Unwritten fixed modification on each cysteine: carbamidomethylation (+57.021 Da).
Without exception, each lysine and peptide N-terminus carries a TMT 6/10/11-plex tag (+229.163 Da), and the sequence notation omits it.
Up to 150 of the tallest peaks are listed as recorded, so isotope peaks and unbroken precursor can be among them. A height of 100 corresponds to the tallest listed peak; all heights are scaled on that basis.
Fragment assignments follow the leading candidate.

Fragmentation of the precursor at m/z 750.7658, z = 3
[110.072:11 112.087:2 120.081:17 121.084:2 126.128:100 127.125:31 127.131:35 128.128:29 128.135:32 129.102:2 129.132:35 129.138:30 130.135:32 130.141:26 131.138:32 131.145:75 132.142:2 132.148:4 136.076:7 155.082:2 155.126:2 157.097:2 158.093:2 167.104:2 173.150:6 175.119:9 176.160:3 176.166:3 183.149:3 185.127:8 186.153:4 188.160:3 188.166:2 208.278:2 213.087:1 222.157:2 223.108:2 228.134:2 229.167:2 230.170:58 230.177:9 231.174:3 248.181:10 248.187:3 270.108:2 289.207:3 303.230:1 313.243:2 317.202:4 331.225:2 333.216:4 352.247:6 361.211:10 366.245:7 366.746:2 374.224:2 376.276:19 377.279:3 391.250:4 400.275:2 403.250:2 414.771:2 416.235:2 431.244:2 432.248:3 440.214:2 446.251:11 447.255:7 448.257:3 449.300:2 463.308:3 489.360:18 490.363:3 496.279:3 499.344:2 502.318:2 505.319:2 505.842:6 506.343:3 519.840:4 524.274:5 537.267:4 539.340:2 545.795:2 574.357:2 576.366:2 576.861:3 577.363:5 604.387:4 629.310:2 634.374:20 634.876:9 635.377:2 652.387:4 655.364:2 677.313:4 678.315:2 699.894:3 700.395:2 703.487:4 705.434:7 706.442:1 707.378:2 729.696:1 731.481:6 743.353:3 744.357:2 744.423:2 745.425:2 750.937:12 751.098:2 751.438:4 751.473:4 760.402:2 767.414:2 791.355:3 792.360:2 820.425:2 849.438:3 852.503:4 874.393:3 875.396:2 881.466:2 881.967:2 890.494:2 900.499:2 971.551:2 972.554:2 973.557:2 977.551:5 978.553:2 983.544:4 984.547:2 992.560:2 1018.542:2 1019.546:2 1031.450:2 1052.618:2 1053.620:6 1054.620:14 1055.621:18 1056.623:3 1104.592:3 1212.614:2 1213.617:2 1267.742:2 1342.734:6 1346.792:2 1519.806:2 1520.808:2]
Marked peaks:
y1 +K	376.276
y2 +L	489.360
y3 +D	604.387
y4 +T	705.434
y5 +F	852.503
y6 +M	983.544
y8 +ND	1212.614
y11 +PPI	1519.806
y11(2+)	760.402
b1 +S	317.202
b2 +G	374.224
b3 +K	731.481
b3(2+)	366.245
b4(2+) +P	414.771
b6(2+) +PI	519.840
b7(2+) +N	576.861
b8 +D	1267.742
b8(2+)	634.374
b9(2+) +M	699.894
b12(2+) +FTD	881.466
a1	289.207
a3	703.487
internal PIND	440.214
internal PPIND	537.267
immonium F	120.081
whole tag	230.170
reporter ion	126.128
reporter ion	127.125
reporter ion	127.131
reporter ion	128.128
reporter ion	128.135
reporter ion	129.132
reporter ion	129.138
reporter ion	130.135
reporter ion	130.141
reporter ion	131.138
reporter ion	131.145
immonium F 13C	121.084
reporter ion 13C	132.142
reporter ion 13C	132.148
whole tag 13C	231.174
b3(2+) 13C	366.746
y1 13C	377.279
y2 13C	490.363
b8(2+) 13C	634.876
b8(2+) 13C2	635.377
b9(2+) 13C	700.395
y4 13C	706.442
b12(2+) 13C	881.967
y6 13C	984.547
y8 13C	1213.617
y11 13C	1520.808
Top hit: SGKPPINDMFTDLK, near certain
Modified residues: only the fixed ones; Theoretical neutral mass: 2249.2698 Da; Precursor error: +2.6 ppm; Intensity explained: 67%; Bond coverage: 12 of 13; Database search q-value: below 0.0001; Order not fixed by the main ion series: P5-I6

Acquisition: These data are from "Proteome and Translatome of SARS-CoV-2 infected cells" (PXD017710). Species sampled: Homo sapiens. Proteolysis: trypsin. Instrument and fragmentation method: Q Exactive HF, HCD.